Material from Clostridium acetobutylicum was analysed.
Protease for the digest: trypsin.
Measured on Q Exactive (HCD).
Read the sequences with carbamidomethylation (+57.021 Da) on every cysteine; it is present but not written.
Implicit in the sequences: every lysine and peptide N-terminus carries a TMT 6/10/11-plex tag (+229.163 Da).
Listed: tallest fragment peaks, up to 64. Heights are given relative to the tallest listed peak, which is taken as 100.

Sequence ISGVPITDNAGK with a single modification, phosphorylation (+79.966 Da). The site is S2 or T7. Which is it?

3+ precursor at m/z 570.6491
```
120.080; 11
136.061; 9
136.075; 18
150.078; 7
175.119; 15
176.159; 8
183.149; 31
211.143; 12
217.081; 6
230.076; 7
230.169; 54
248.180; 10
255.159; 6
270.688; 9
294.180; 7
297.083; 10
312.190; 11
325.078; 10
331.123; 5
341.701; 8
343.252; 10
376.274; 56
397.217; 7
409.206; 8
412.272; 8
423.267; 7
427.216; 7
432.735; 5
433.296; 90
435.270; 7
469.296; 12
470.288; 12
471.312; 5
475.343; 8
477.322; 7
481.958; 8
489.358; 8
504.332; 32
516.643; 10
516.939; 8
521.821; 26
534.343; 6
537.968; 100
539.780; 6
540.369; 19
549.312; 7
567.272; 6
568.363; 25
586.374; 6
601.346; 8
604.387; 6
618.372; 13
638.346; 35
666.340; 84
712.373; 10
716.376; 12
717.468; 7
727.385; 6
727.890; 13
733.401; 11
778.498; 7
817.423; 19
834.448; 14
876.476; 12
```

The modification is assigned to S2: IS(+79.97)GVPITDNAGK. When tested against b4 at 666.340, y6 at 834.448 and b6 at 876.476, the placement at S2 holds and the placement at T7 does not.

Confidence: high, 99%
Interpreted peaks:
183.15 → PI-CO internal
211.14 → PI internal
217.08 → TD internal
230.08 → DN internal
230.17 → intact tag
294.18 → PIT-H2O internal
312.19 → PIT internal
331.12 → TDN internal
343.25 → b1
376.27 → y1
412.27 → b2-H3PO4
427.22 → PITD internal
433.30 → y2
469.30 → b3-H3PO4
504.33 → y3
567.27 → b3
568.36 → b4-H3PO4
601.35 → y4-NH3
618.37 → y4
638.35 → a4
666.34 → b4
716.38 → y5-NH3
733.40 → y5
778.50 → b6-H3PO4
817.42 → y6-NH3
834.45 → y6
876.48 → b6